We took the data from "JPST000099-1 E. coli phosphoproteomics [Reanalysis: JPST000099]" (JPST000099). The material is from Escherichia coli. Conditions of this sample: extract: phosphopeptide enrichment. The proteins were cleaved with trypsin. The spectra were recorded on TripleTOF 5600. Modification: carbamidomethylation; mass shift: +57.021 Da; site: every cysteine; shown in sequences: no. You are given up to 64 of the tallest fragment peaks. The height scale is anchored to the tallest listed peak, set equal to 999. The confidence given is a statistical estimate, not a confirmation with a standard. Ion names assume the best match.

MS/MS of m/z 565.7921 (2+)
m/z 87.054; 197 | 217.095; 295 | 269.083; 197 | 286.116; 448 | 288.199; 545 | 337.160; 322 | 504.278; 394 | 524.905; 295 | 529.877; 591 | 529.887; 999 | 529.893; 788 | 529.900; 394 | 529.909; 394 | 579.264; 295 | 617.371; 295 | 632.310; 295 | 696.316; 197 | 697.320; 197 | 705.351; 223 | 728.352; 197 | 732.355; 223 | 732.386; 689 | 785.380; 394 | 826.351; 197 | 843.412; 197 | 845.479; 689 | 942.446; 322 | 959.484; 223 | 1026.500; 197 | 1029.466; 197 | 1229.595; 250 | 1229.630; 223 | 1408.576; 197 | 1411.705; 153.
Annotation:
288.20 → y2 +LR
504.28 → y4 +TD
617.37 → y5 +L
732.39 → y6 +D
845.48 → y7 +I
286.12 → b3 +NGN
728.35 → b7
826.35 → b8-NH3
87.05 → a1
Sequence: NGNIDLTDLR (high, 99%)
Modifications: none; Elemental formula: C46H79N15O18; Error: -2.7 ppm; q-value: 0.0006; Neutral mass: 1129.570 Da